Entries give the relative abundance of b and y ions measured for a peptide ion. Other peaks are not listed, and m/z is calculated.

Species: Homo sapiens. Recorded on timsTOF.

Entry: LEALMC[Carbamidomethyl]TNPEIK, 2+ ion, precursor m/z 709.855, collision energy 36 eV
243.134 100 b2
260.197 39 y2
427.255 59 b4
486.292 24 y4
558.296 55 b5
600.335 23 y5
701.383 75 y6
861.413 35 y7
992.454 38 y8
1105.538 31 y9
1176.575 26 y10

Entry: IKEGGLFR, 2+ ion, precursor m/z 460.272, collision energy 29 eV
322.187 8 y2
371.229 7 b3
428.250 10 b4
435.271 9 y3
485.272 3 b5
549.314 24 y5
598.356 6 b6
678.357 100 y6
806.452 19 y7

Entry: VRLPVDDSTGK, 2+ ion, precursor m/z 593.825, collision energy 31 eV
305.182 84 y3
392.214 92 y4
507.241 79 y5
565.382 92 b5
680.409 68 b6
721.336 90 y7
795.436 65 b7
818.389 75 y8
882.468 38 b8
931.473 100 y9
983.516 73 b9
1040.537 68 b10
1087.574 56 y10